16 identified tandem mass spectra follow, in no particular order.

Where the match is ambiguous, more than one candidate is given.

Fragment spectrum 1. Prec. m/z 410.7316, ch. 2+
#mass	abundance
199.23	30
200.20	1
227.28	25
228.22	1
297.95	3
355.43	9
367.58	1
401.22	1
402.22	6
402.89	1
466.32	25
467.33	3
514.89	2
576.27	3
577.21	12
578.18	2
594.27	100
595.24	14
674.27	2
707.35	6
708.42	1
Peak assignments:
| m/z | ion |
|---|---|
| 466.32 | y4+ |
| 594.27 | y5+ +Q |
| 297.95 | y5++ |
| 707.35 | y6+ +L |
| 227.28 | b2+ +LL |
| 355.43 | b3+ +Q |
| 674.27 | b6+ +GFD |
| 576.27 | y5-H2O+ |
| 577.21 | y5-NH3+ |
| 199.23 | a2+ |
| 467.33 | y4+ M+1 |
| 578.18 | y5-NH3+ M+1 |
| 595.24 | y5+ M+1 |
| 708.42 | y6+ M+1 |
Top candidate: LLQGFDK
Chance of being right: 0.99
Calculated monoisotopic mass: 819.4491 Da
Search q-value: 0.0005

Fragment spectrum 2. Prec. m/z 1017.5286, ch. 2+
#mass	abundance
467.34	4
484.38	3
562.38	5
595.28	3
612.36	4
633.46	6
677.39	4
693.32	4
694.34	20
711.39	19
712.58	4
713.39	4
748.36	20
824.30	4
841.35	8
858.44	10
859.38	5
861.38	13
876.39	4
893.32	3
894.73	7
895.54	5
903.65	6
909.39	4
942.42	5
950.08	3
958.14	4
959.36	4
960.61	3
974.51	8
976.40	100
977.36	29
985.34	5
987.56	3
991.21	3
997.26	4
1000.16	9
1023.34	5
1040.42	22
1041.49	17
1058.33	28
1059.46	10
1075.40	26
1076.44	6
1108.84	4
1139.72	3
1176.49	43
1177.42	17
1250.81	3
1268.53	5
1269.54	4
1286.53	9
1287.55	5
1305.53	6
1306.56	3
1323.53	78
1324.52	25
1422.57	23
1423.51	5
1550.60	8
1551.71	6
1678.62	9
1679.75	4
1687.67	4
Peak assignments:
| m/z | ion |
|---|---|
| 562.38 | y5+ |
| 748.36 | y7+ +DA |
| 861.38 | y8+ +I |
| 976.40 | y9+ +D |
| 1075.40 | y10+ +V |
| 1176.49 | y11+ +T |
| 1323.53 | y12+ +F |
| 1422.57 | y13+ +V |
| 1550.60 | y14+ +Q |
| 1678.62 | y15+ +Q |
| 960.61 | y17++ +LQ |
| 612.36 | b5+ |
| 711.39 | b6+ +V |
| 858.44 | b7+ +F |
| 1058.33 | b9+ +TV |
| 1286.53 | b11+ +DI |
| 1687.67 | b15+ |
| 1305.53 | y12-H2O+ |
| 595.28 | b5-NH3+ |
| 693.32 | b6-H2O+ |
| 694.34 | b6-NH3+ |
| 841.35 | b7-NH3+ |
| 942.42 | b8-NH3+ |
| 1040.42 | b9-H2O+ |
| 1268.53 | b11-H2O+ |
| 712.58 | b6+ M+1 |
| 859.38 | b7+ M+1 |
| 977.36 | y9+ M+1 |
| 1059.46 | b9+ M+1 |
| 1076.44 | y10+ M+1 |
| 1177.42 | y11+ M+1 |
| 1287.55 | b11+ M+1 |
| 1324.52 | y12+ M+1 |
| 1423.51 | y13+ M+1 |
| 1551.71 | y14+ M+1 |
| 1679.75 | y15+ M+1 |
Top candidate: NLQQQVFTVDIDASQTVK
Chance of being right: 0.99
Calculated monoisotopic mass: 2033.0429 Da
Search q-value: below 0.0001

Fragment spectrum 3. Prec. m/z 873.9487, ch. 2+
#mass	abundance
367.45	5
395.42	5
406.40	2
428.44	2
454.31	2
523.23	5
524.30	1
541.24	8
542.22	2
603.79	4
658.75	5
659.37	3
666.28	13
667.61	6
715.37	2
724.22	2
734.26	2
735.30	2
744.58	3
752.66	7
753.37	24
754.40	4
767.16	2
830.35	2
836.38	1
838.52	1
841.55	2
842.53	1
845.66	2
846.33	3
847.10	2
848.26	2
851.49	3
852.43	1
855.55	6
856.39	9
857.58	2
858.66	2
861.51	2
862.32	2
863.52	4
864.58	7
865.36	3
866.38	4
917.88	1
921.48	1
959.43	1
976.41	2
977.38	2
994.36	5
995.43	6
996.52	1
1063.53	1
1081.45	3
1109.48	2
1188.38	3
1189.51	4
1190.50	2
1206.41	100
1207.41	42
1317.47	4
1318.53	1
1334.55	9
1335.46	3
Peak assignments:
| m/z | ion |
|---|---|
| 666.28 | y6+ |
| 753.37 | y7+ +S |
| 866.38 | y8+ +I |
| 995.43 | y9+ +E |
| 1206.41 | y11+ +PN |
| 603.79 | y11++ |
| 1334.55 | y12+ +Q |
| 541.24 | b5+ |
| 994.36 | b9+ |
| 1081.45 | b10+ +S |
| 1189.51 | y11-NH3+ |
| 1317.47 | y12-NH3+ |
| 523.23 | b5-H2O+ |
| 734.26 | b7-H2O+ |
| 976.41 | b9-H2O+ |
| 542.22 | b5+ M+1 |
| 754.40 | y7+ M+1 |
| 996.52 | y9+ M+1 |
| 1190.50 | y11-NH3+ M+1 |
| 1207.41 | y11+ M+1 |
| 1318.53 | y12-NH3+ M+1 |
| 1335.46 | y12+ M+1 |
Top candidate: EIGLQPNEISPYGTTK
Chance of being right: 0.99
Calculated monoisotopic mass: 1745.8836 Da
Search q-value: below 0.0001

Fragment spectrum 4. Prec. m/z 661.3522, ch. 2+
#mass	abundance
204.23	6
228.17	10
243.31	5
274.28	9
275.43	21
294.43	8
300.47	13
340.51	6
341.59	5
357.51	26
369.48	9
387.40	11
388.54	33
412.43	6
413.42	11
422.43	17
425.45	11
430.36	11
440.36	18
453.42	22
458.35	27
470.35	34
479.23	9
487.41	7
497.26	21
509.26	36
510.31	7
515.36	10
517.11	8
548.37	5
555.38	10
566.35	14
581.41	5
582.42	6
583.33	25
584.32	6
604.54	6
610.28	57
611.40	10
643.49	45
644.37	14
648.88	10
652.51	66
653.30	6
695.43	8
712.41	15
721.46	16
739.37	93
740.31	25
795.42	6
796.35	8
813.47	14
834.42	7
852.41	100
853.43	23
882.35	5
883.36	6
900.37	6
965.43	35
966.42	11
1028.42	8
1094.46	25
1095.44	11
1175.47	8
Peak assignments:
| m/z | ion |
|---|---|
| 509.26 | y4+ |
| 610.28 | y5+ +T |
| 739.37 | y6+ +E |
| 852.41 | y7+ +L |
| 965.43 | y8+ +L |
| 1094.46 | y9+ +E |
| 228.17 | b2+ +LN |
| 470.35 | b4+ +EL |
| 583.33 | b5+ +L |
| 712.41 | b6+ +E |
| 813.47 | b7+ +T |
| 900.37 | b8+ +S |
| 1028.42 | b9+ +Q |
| 1175.47 | b10+ +F |
| 834.42 | y7-H2O+ |
| 566.35 | b5-NH3+ |
| 695.43 | b6-NH3+ |
| 795.42 | b7-H2O+ |
| 796.35 | b7-NH3+ |
| 882.35 | b8-H2O+ |
| 883.36 | b8-NH3+ |
| 555.38 | a5+ |
| 652.51 | precursor-H2O++ |
| 510.31 | y4+ M+1 |
| 584.32 | b5+ M+1 |
| 611.40 | y5+ M+1 |
| 740.31 | y6+ M+1 |
| 853.43 | y7+ M+1 |
| 966.42 | y8+ M+1 |
| 1095.44 | y9+ M+1 |
Top candidate: LNELLETSQFK
Chance of being right: 0.99
Calculated monoisotopic mass: 1320.6925 Da
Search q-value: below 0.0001

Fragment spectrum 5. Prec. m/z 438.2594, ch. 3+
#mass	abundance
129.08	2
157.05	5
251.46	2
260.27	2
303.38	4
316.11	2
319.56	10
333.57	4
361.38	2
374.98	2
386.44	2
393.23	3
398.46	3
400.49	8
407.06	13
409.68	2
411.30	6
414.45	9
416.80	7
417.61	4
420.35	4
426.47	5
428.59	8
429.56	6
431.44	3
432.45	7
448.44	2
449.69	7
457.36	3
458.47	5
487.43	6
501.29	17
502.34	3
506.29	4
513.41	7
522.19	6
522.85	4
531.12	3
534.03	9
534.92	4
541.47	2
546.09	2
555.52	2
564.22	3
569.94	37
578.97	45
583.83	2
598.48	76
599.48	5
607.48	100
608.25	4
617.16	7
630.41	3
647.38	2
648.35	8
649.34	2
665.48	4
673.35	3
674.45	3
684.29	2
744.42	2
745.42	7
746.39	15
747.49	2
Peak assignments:
| m/z | ion |
|---|---|
| 400.49 | y4+ |
| 501.29 | y5+ +T |
| 648.35 | y6+ +M(+15.99) |
| 578.97 | y11++ |
| 607.48 | y12++ +G |
| 157.05 | b2+ +VG |
| 665.48 | b7+ |
| 407.06 | b8++ +M(+15.99) |
| 569.94 | y11-H2O++ |
| 598.48 | y12-H2O++ |
| 502.34 | y5+ M+1 |
| 649.34 | y6+ M+1 |
Top candidate: VGLKGPLM(+15.99)TPVGK
Chance of being right: 0.99
Calculated monoisotopic mass: 1311.7584 Da
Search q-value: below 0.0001

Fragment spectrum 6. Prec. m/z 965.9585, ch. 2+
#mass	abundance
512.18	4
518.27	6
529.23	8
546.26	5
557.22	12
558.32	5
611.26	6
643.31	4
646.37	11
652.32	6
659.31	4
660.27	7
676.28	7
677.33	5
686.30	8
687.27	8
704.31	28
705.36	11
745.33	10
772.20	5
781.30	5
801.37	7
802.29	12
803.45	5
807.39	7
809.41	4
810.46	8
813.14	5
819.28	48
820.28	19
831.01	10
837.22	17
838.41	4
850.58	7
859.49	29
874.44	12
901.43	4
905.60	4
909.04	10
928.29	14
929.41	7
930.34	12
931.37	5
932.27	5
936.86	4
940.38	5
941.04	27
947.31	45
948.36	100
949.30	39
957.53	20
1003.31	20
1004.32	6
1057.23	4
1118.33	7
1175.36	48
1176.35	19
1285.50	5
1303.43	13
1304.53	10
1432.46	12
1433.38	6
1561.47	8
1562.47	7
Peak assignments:
| m/z | ion |
|---|---|
| 518.27 | y4+ |
| 646.37 | y5+ +Q |
| 745.33 | y6+ +V |
| 874.44 | y7+ +E |
| 1003.31 | y8+ +E |
| 1118.33 | y9+ +D |
| 1175.36 | y10+ +G |
| 1303.43 | y11+ +K |
| 652.32 | y11++ |
| 1432.46 | y12+ +E |
| 1561.47 | y13+ +E |
| 781.30 | y13++ |
| 831.01 | y14++ +V |
| 859.49 | y15++ +G |
| 909.04 | y16++ +V |
| 813.14 | b8+ |
| 928.29 | b9+ +D |
| 1057.23 | b10+ +E |
| 611.26 | b6-NH3+ |
| 929.41 | b9+ M+1 |
| 1004.32 | y8+ M+1 |
| 1176.35 | y10+ M+1 |
| 1304.53 | y11+ M+1 |
| 1433.38 | y12+ M+1 |
| 1562.47 | y13+ M+1 |
Top candidate: NVGVEEKGDEEVQNTQR
Chance of being right: 0.99
Calculated monoisotopic mass: 1929.9028 Da
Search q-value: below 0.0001

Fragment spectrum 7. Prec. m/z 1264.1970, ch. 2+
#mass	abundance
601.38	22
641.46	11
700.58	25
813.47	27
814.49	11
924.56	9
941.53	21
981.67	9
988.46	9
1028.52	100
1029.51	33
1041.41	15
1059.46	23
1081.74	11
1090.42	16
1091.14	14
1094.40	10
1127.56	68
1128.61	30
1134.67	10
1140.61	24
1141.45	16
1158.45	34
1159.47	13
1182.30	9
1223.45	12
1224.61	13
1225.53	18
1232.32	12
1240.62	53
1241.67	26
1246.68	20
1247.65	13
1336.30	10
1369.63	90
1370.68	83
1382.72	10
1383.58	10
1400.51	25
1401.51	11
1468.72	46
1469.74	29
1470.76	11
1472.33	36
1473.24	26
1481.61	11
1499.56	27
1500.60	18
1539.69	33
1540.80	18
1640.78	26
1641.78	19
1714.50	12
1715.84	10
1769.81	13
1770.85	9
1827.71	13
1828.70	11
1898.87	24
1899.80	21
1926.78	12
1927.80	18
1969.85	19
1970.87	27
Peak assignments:
| m/z | ion |
|---|---|
| 601.38 | y5+ |
| 813.47 | y7+ +IV |
| 941.53 | y8+ +Q |
| 1028.52 | y9+ +S |
| 1127.56 | y10+ +V |
| 1240.62 | y11+ +I |
| 1369.63 | y12+ +E |
| 1468.72 | y13+ +V |
| 1539.69 | y14+ +A |
| 1640.78 | y15+ +T |
| 1769.81 | y16+ +E |
| 1898.87 | y17+ +E |
| 1969.85 | y18+ +A |
| 1090.42 | y20++ +PI |
| 988.46 | b9+ |
| 1059.46 | b10+ +A |
| 1158.45 | b11+ +V |
| 1400.51 | b13+ +EI |
| 1499.56 | b14+ +V |
| 1827.71 | b17+ +SQI |
| 1926.78 | b18+ +V |
| 1041.41 | b10-H2O+ |
| 1481.61 | b14-H2O+ |
| 814.49 | y7+ M+1 |
| 1029.51 | y9+ M+1 |
| 1128.61 | y10+ M+1 |
| 1159.47 | b11+ M+1 |
| 1241.67 | y11+ M+1 |
| 1370.68 | y12+ M+1 |
| 1401.51 | b13+ M+1 |
| 1469.74 | y13+ M+1 |
| 1500.60 | b14+ M+1 |
| 1540.80 | y14+ M+1 |
| 1641.78 | y15+ M+1 |
| 1770.85 | y16+ M+1 |
| 1828.70 | b17+ M+1 |
| 1899.80 | y17+ M+1 |
| 1970.87 | y18+ M+1 |
Top candidate: M(+15.99)VTPIAEETAVEIVSQIVNNILK
Chance of being right: 0.90
Calculated monoisotopic mass: 2526.3615 Da
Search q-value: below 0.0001

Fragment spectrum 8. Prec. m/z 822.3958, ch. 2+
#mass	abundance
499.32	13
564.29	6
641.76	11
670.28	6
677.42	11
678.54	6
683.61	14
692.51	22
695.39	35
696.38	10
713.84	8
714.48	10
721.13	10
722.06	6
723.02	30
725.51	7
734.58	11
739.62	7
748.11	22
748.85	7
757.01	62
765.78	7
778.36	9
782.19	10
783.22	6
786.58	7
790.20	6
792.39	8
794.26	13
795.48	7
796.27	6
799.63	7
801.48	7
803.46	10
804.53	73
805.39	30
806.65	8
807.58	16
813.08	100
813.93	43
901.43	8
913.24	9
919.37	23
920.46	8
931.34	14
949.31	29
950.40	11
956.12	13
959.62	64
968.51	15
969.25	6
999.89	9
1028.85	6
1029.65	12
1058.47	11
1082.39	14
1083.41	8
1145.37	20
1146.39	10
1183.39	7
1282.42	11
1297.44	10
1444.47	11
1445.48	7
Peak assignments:
| m/z | ion |
|---|---|
| 499.32 | y4+ |
| 695.39 | y6+ +PV |
| 919.37 | y8+ +SH |
| 1082.39 | y9+ +Y |
| 1183.39 | y10+ +T |
| 1297.44 | y11+ +N |
| 1444.47 | y12+ +F |
| 723.02 | y12++ |
| 949.31 | b8+ |
| 1145.37 | b10+ +PV |
| 1282.42 | b11+ +H |
| 641.76 | b11++ |
| 757.01 | b13++ +TE |
| 901.43 | y8-H2O+ |
| 713.84 | y12-H2O++ |
| 794.26 | b7-H2O+ |
| 931.34 | b8-H2O+ |
| 813.08 | precursor-H2O++ |
| 696.38 | y6+ M+1 |
| 920.46 | y8+ M+1 |
| 950.40 | b8+ M+1 |
| 1083.41 | y9+ M+1 |
| 1146.39 | b10+ M+1 |
| 1445.48 | y12+ M+1 |
Top candidate: AQFNTYSHPVHTEL
Chance of being right: 0.99
Calculated monoisotopic mass: 1642.7740 Da
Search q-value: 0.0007

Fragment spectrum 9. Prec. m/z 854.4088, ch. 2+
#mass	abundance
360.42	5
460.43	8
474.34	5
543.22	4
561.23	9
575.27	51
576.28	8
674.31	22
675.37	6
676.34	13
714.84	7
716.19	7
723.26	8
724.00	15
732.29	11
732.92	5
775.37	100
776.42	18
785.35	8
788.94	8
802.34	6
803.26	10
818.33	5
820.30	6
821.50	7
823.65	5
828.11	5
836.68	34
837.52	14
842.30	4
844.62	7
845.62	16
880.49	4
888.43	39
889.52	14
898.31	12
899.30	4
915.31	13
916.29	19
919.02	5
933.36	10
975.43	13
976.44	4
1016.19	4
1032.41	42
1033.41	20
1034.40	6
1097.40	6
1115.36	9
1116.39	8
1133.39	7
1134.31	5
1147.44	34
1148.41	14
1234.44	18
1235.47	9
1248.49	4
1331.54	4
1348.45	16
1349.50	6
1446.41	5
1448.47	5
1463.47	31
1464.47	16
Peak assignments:
| m/z | ion |
|---|---|
| 460.43 | y4+ |
| 575.27 | y5+ +D |
| 674.31 | y6+ +V |
| 775.37 | y7+ +T |
| 888.43 | y8+ +I |
| 975.43 | y9+ +S |
| 1032.41 | y10+ +G |
| 1147.44 | y11+ +D |
| 1234.44 | y12+ +S |
| 1348.45 | y13+ +N |
| 1463.47 | y14+ +D |
| 732.29 | y14++ |
| 788.94 | y15++ +I |
| 474.34 | b4+ |
| 561.23 | b5+ +S |
| 676.34 | b6+ +D |
| 820.30 | b8+ +GS |
| 933.36 | b9+ +I |
| 1133.39 | b11+ +TV |
| 1248.49 | b12+ +D |
| 1448.47 | b14+ +EA |
| 1331.54 | y13-NH3+ |
| 543.22 | b5-H2O+ |
| 716.19 | b7-NH3+ |
| 802.34 | b8-H2O+ |
| 803.26 | b8-NH3+ |
| 915.31 | b9-H2O+ |
| 916.29 | b9-NH3+ |
| 1115.36 | b11-H2O+ |
| 845.62 | precursor-H2O++ |
| 576.28 | y5+ M+1 |
| 675.37 | y6+ M+1 |
| 776.42 | y7+ M+1 |
| 889.52 | y8+ M+1 |
| 976.44 | y9+ M+1 |
| 1033.41 | y10+ M+1 |
| 1134.31 | b11+ M+1 |
| 1148.41 | y11+ M+1 |
| 1235.47 | y12+ M+1 |
| 1464.47 | y14+ M+1 |
Top candidate: MIDNSDGSITVDEALK
Chance of being right: 0.99
Calculated monoisotopic mass: 1706.8033 Da
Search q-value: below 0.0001

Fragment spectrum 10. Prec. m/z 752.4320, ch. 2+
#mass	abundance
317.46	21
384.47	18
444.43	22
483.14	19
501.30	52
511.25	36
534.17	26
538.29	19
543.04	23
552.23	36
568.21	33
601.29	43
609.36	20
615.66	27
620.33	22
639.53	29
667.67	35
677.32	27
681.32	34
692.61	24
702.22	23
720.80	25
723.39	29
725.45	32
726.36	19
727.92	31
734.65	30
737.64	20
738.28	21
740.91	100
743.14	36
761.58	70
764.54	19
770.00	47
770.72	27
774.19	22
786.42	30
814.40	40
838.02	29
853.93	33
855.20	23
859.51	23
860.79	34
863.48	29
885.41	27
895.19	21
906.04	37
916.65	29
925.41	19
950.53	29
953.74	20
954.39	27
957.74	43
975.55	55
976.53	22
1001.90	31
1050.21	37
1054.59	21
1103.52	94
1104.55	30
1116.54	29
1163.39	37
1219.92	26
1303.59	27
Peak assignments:
| m/z | ion |
|---|---|
| 501.30 | y5+ |
| 761.58 | y7+ +FI |
| 860.79 | y8+ +V |
| 975.55 | y9+ +D |
| 1103.52 | y10+ +Q |
| 552.23 | y10++ |
| 1303.59 | y12+ +SI |
| 1116.54 | b10+ |
| 511.25 | b5-H2O+ |
| 976.53 | y9+ M+1 |
| 1104.55 | y10+ M+1 |
Top candidate: SLSIQDVFILAAAR
Chance of being right: 0.99
Calculated monoisotopic mass: 1502.8457 Da
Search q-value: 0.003

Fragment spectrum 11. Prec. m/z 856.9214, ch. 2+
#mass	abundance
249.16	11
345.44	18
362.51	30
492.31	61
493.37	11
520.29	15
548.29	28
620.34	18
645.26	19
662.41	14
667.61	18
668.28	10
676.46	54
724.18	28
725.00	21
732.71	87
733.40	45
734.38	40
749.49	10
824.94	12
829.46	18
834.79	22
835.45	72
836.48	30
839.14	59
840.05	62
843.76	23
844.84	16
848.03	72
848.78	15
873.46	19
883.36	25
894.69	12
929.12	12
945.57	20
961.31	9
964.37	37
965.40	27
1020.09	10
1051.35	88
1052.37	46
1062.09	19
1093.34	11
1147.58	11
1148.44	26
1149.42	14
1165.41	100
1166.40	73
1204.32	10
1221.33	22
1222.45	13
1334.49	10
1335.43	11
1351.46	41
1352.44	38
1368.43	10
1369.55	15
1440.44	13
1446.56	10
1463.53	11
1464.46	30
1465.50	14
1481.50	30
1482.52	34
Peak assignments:
| m/z | ion |
|---|---|
| 492.31 | y4+ |
| 620.34 | y5+ +Q |
| 835.45 | y7+ +TN |
| 964.37 | y8+ +E |
| 1051.35 | y9+ +S |
| 1165.41 | y10+ +N |
| 1351.46 | y11+ +W |
| 676.46 | y11++ |
| 1464.46 | y12+ +L |
| 732.71 | y12++ |
| 249.16 | b2+ +TF |
| 548.29 | b4+ +LW |
| 662.41 | b5+ +N |
| 749.49 | b6+ +S |
| 1093.34 | b9+ +ETN |
| 1221.33 | b10+ +Q |
| 1368.43 | b11+ +F |
| 1481.50 | b12+ +L |
| 1148.44 | y10-NH3+ |
| 1334.49 | y11-NH3+ |
| 1446.56 | y12-H2O+ |
| 645.26 | b5-NH3+ |
| 961.31 | b8-H2O+ |
| 1204.32 | b10-NH3+ |
| 1463.53 | b12-H2O+ |
| 520.29 | a4+ |
| 848.03 | precursor-H2O++ |
| 493.37 | y4+ M+1 |
| 836.48 | y7+ M+1 |
| 965.40 | y8+ M+1 |
| 1052.37 | y9+ M+1 |
| 1149.42 | y10-NH3+ M+1 |
| 1166.40 | y10+ M+1 |
| 1222.45 | b10+ M+1 |
| 1352.44 | y11+ M+1 |
| 1465.50 | y12+ M+1 |
| 1482.52 | b12+ M+1 |
Top candidate: TFLWNSETNQFLGR
Chance of being right: 0.99
Calculated monoisotopic mass: 1711.8318 Da
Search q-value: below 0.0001

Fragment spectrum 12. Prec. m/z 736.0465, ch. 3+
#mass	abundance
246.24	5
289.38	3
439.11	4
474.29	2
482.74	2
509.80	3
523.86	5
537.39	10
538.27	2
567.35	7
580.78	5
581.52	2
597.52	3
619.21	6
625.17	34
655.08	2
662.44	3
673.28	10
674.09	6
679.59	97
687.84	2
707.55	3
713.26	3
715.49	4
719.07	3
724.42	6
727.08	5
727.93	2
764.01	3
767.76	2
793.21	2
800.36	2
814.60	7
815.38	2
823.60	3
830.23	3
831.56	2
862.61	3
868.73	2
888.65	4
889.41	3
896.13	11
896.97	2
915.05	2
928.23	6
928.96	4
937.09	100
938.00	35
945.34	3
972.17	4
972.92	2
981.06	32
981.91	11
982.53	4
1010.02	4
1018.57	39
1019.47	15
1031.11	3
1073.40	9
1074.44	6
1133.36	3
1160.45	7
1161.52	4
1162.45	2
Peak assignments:
| m/z | ion |
|---|---|
| 246.24 | y2+ +VK |
| 1073.40 | y10+ |
| 537.39 | y10++ |
| 1160.45 | y11+ +S |
| 580.78 | y11++ |
| 831.56 | y15++ |
| 937.09 | y17++ +PN |
| 625.17 | y17+++ |
| 1018.57 | y18++ +Y |
| 679.59 | y18+++ |
| 673.28 | b6+ |
| 1133.36 | b10+ |
| 567.35 | b10++ |
| 981.06 | b18++ |
| 1074.44 | y10+ M+1 |
| 1161.52 | y11+ M+1 |
Top candidate: AVYPNQHHVSPNSLTSLDVK
Chance of being right: 0.99
Calculated monoisotopic mass: 2205.1178 Da
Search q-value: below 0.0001

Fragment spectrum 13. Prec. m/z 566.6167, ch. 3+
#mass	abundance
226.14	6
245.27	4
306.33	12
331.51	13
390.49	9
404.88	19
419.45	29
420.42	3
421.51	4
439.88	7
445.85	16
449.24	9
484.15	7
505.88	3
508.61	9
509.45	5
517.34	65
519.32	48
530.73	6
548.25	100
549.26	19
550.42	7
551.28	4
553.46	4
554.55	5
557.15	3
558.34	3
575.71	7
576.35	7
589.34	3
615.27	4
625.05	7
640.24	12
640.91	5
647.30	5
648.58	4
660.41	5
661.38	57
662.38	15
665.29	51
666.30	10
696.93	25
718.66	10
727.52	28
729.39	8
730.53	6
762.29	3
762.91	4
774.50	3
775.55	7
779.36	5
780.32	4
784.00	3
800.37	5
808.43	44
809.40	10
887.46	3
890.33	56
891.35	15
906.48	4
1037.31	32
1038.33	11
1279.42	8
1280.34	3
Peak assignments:
| m/z | ion |
|---|---|
| 306.33 | y2+ +MR |
| 419.45 | y3+ +L |
| 548.25 | y4+ +E |
| 661.38 | y5+ +I |
| 331.51 | y5++ |
| 808.43 | y6+ +F |
| 404.88 | y6++ |
| 517.34 | y8++ +PQ |
| 727.52 | y12++ |
| 784.00 | y13++ +L |
| 245.27 | b2+ +ML |
| 449.24 | b4+ +GF |
| 665.29 | b6+ +TD |
| 890.33 | b8+ +PQ |
| 445.85 | b8++ |
| 1037.31 | b9+ +F |
| 519.32 | b9++ |
| 575.71 | b10++ +I |
| 1279.42 | b11+ +E |
| 640.24 | b11++ |
| 696.93 | b12++ +L |
| 647.30 | b6-H2O+ |
| 718.66 | y12-H2O++ or y12-NH3++ |
| 420.42 | y3+ M+1 |
| 549.26 | y4+ M+1 |
| 662.38 | y5+ M+1 |
| 666.30 | b6+ M+1 |
| 809.40 | y6+ M+1 |
| 891.35 | b8+ M+1 |
| 1038.33 | b9+ M+1 |
| 1280.34 | b11+ M+1 |
Top candidate: MLGFTDPQFIELMR
Chance of being right: 0.99
Calculated monoisotopic mass: 1696.8317 Da
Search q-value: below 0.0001

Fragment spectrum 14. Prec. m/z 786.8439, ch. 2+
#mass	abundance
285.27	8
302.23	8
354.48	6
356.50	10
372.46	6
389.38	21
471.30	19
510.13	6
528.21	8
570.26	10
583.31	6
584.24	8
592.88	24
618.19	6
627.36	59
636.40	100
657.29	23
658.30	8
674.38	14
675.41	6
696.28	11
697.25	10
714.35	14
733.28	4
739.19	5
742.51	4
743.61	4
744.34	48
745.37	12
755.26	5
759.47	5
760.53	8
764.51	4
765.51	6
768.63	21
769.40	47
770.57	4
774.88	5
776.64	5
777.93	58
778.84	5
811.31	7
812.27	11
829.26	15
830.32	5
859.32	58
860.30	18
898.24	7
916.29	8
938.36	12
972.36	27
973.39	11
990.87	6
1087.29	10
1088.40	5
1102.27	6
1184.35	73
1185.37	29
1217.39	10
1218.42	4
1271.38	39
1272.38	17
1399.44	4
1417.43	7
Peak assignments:
| m/z | ion |
|---|---|
| 471.30 | y4+ |
| 570.26 | y5+ +V |
| 657.29 | y6+ +S |
| 744.34 | y7+ +S |
| 859.32 | y8+ +D |
| 972.36 | y9+ +L |
| 1087.29 | y10+ +D |
| 1184.35 | y11+ +P |
| 592.88 | y11++ |
| 1271.38 | y12+ +S |
| 636.40 | y12++ |
| 302.23 | b2+ +WD |
| 389.38 | b3+ +S |
| 714.35 | b6+ +PDL |
| 829.26 | b7+ +D |
| 916.29 | b8+ +S |
| 1102.27 | b10+ +SV |
| 1217.39 | b11+ +D |
| 1417.43 | b13+ +SI |
| 627.36 | y12-H2O++ |
| 583.31 | b5-H2O+ |
| 696.28 | b6-H2O+ |
| 811.31 | b7-H2O+ |
| 898.24 | b8-H2O+ |
| 1399.44 | b13-H2O+ |
| 777.93 | precursor-H2O++ |
| 658.30 | y6+ M+1 |
| 745.37 | y7+ M+1 |
| 830.32 | b7+ M+1 |
| 860.30 | y8+ M+1 |
| 973.39 | y9+ M+1 |
| 1088.40 | y10+ M+1 |
| 1185.37 | y11+ M+1 |
| 1218.42 | b11+ M+1 |
| 1272.38 | y12+ M+1 |
Top candidate: WDSPDLDSSVDSIH
Chance of being right: 0.99
Calculated monoisotopic mass: 1571.6740 Da
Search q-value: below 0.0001

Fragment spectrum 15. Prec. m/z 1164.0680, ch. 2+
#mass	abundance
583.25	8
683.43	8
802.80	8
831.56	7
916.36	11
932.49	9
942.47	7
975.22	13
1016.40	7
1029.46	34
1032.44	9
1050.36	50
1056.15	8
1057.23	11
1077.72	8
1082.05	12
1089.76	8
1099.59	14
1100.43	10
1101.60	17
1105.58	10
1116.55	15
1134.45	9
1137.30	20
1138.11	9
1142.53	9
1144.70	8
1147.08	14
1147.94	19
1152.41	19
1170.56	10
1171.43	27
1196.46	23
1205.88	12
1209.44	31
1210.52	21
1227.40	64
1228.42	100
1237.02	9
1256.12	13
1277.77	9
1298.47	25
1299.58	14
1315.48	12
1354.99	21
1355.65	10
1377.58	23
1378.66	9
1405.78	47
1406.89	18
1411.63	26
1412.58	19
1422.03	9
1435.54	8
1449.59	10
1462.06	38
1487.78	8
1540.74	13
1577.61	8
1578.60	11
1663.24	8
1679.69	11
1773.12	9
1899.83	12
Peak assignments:
| m/z | ion |
|---|---|
| 1170.56 | y10+ |
| 1227.40 | y11+ +G |
| 1298.47 | y12+ +A |
| 1411.63 | y13+ +L |
| 1050.36 | y19++ |
| 1099.59 | y20++ +V |
| 916.36 | b8+ |
| 1029.46 | b9+ +L |
| 942.47 | y8-H2O+ |
| 1152.41 | y10-H2O+ |
| 1299.58 | y12+ M+1 |
| 1412.58 | y13+ M+1 |
Top candidate: (+42.01)-SVPAYQDILAGPLATYC(+45.99)ELSK
Chance of being right: 0.90
Calculated monoisotopic mass: 2326.1225 Da
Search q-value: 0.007

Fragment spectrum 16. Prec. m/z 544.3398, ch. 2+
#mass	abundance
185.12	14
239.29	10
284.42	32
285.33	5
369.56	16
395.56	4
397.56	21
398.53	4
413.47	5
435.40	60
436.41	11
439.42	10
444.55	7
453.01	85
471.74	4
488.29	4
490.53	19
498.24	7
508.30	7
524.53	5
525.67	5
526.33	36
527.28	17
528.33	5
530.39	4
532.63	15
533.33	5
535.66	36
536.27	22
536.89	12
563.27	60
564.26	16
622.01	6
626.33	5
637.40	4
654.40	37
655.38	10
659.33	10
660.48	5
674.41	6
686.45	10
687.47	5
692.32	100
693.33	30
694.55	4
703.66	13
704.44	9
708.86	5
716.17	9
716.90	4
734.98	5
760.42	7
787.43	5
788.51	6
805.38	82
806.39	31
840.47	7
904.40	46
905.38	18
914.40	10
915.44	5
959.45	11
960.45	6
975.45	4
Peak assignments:
| m/z | ion |
|---|---|
| 674.41 | y6+ |
| 787.43 | y7+ +I |
| 959.45 | y9+ +GD |
| 840.47 | b8+ |
| 535.66 | precursor-H2O++ |
| 960.45 | y9+ M+1 |
Top candidate: KGDIITLVTK
Chance of being right: 0.90
Calculated monoisotopic mass: 1086.6649 Da
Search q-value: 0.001

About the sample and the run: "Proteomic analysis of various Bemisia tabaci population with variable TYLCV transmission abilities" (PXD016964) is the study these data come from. The sample was taken from Bemisia tabaci. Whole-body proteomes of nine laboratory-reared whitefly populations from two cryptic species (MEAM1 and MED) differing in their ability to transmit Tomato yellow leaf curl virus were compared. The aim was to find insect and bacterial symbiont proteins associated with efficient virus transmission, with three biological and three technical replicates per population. Experimental condition: material: whole adult insects; medium: cotton seedlings. Proteolysis: trypsin. The instrument in this experiment was LTQ Orbitrap Velos. Fragment masses are of low resolution, good to about 0.5 m/z.